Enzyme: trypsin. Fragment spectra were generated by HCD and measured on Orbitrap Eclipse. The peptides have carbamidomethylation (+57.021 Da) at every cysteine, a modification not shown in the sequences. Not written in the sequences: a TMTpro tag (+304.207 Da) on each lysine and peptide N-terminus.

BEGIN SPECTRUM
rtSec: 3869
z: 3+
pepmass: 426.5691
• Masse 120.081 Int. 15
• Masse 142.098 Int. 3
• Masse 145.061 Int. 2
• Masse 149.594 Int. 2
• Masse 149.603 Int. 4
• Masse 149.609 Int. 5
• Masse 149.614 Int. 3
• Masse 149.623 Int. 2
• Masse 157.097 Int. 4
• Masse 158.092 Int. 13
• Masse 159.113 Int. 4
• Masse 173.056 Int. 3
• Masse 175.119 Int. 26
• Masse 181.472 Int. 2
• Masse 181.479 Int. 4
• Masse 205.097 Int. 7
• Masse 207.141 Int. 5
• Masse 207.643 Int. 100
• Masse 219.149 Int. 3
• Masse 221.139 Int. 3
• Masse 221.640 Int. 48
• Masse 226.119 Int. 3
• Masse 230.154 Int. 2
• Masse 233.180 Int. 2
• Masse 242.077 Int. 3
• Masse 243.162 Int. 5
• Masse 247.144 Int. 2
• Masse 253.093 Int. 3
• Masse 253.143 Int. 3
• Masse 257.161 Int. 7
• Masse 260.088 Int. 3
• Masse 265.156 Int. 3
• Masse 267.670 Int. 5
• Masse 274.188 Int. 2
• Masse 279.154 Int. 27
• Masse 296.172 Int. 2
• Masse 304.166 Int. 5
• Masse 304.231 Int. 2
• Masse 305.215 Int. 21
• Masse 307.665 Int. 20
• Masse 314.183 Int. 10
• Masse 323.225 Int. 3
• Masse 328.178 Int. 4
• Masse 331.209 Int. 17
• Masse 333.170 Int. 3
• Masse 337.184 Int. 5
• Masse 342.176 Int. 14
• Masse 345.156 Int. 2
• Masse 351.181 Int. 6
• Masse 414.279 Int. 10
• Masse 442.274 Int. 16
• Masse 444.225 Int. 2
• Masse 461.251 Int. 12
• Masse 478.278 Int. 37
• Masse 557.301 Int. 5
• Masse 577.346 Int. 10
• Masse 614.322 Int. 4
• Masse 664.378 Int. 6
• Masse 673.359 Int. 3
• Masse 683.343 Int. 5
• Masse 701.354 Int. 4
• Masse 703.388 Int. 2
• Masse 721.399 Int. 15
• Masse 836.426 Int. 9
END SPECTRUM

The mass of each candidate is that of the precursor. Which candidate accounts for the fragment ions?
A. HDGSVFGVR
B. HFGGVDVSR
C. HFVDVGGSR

HDGSVFGVR, labeled A. Number of matched b and y ions: 16 for A, 5 for B and 4 for C.

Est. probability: 0.99
Labelled peaks: 221.640 b1^2 | 478.278 y4 | 279.154 b2^2 | 175.119 y1 | 305.215 cleaved tag | 307.665 b3^2 | 331.209 y3 | 442.274 b1 | 721.399 y7 | 120.081 Imm-F | 342.176 b4-H2O^2 | 158.092 y1-NH3 | 461.251 y4-NH3 | 314.183 y3-NH3 | 577.346 y5 | 414.279 a1 | 836.426 y8 | 205.097 int(FG) | 257.161 y2-NH3 | 664.378 y6 | 351.181 b4^2 | 304.166 int(VFG) | 683.343 b4-H2O | 557.301 b2 | 614.322 b3 | 701.354 b4 | 157.097 int(GV) | 673.359 a4 | 242.077 int(DGS-H2O) | 260.088 int(DGS) | 219.149 int(VF-CO) | 173.056 int(DG) | 703.388 y7-H2O | 274.188 y2 | 145.061 int(GS) | 247.144 int(VF)